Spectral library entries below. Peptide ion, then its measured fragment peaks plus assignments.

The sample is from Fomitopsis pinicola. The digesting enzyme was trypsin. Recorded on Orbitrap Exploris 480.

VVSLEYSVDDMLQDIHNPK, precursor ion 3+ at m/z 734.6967
1. picco 120.081 int. 7
2. picco 129.102 int. 7 = y1-H2O
3. picco 130.066 int. 4
4. picco 136.076 int. 6 = immonium Y
5. picco 147.113 int. 7 = y1
6. picco 156.001 int. 4
7. picco 159.092 int. 6
8. picco 171.149 int. 43 = a2
9. picco 173.129 int. 19 = internal-SL-CO
10. picco 188.015 int. 4
11. picco 199.144 int. 18 = b2
12. picco 201.124 int. 12 = internal-SL
13. picco 215.139 int. 6
14. picco 226.542 int. 100
15. picco 226.573 int. 16
16. picco 226.590 int. 5
17. picco 244.166 int. 9 = y2
18. picco 264.119 int. 4
19. picco 268.166 int. 9 = b3-H2O
20. picco 286.176 int. 6 = b3
21. picco 330.166 int. 9 = internal-SLE
22. picco 358.208 int. 5 = y3
23. picco 495.263 int. 9 = y4
24. picco 712.847 int. 5 = y12++
25. picco 723.378 int. 8 = y6
26. picco 769.456 int. 4
27. picco 851.428 int. 6 = y7
28. picco 869.450 int. 7
29. picco 964.525 int. 6 = y8
30. picco 965.512 int. 4
31. picco 997.506 int. 9
32. picco 1210.592 int. 9 = y10
33. picco 1211.616 int. 4
34. picco 1307.635 int. 4
35. picco 1325.596 int. 9 = y11
36. picco 1326.616 int. 8
37. picco 1511.710 int. 8 = y13
38. picco 1674.783 int. 5 = y14
39. picco 2038.660 int. 5
Confidence: 0.99

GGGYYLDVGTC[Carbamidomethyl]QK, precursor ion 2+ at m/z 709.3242
1. picco 136.076 int. 39 = immonium Y
2. picco 145.114 int. 4
3. picco 147.112 int. 5 = y1
4. picco 149.957 int. 4
5. picco 174.173 int. 5
6. picco 226.550 int. 100
7. picco 260.215 int. 4
8. picco 277.152 int. 4
9. picco 307.141 int. 14
10. picco 425.184 int. 5
11. picco 435.204 int. 6 = y3
12. picco 442.485 int. 4
13. picco 479.659 int. 5
14. picco 536.241 int. 5
15. picco 593.273 int. 20 = y5
16. picco 692.343 int. 18 = y6
17. picco 745.069 int. 5
18. picco 807.370 int. 20 = y7
19. picco 920.454 int. 15 = y8
20. picco 1083.520 int. 10 = y9
21. picco 1182.537 int. 5
Confidence: 0.99